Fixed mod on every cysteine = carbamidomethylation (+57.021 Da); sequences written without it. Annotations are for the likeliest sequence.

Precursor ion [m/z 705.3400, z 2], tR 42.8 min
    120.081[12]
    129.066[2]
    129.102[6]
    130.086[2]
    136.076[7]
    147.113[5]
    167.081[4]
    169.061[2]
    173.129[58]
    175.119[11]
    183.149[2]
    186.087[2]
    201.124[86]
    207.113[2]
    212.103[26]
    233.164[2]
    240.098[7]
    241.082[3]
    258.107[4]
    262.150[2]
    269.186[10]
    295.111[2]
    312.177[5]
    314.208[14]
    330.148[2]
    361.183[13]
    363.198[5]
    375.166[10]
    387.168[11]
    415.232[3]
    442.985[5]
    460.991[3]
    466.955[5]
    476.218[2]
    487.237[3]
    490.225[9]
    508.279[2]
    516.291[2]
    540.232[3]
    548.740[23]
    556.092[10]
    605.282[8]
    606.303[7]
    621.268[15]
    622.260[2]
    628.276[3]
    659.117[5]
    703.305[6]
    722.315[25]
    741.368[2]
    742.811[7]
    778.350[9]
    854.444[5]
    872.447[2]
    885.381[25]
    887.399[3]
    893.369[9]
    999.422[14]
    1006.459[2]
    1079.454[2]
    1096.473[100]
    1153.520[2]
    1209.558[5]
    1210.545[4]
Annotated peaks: 175.119 -> y1, 361.183 -> y3, 490.225 -> y4, 621.268 -> y5, 722.315 -> y6, 885.381 -> y7, 999.422 -> y8, 1096.473 -> y9, 548.740 -> y9^2+, 1209.558 -> y10, 605.282 -> y10^2+, 201.124 -> b2, 314.208 -> b3, 1079.454 -> y9-NH3, 540.232 -> y9-NH3^2+, 508.279 -> b5-NH3, 173.129 -> a2, 212.103 -> int PN, 375.166 -> int PNY, 476.218 -> int PNYT, 136.076 -> imm(Y)
Match: SLLPNYTMEGER (confidence 99%)
PTMs: none
Molecular formula: C60H96N16O21S
Theoretical neutral mass: 1408.6657 Da
Explained intensity: 71%
Cleavages seen: 9 of 11
Species: Homo sapiens

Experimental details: The origin of the sample is Homo sapiens. The digesting enzyme was trypsin. Fragmented using HCD.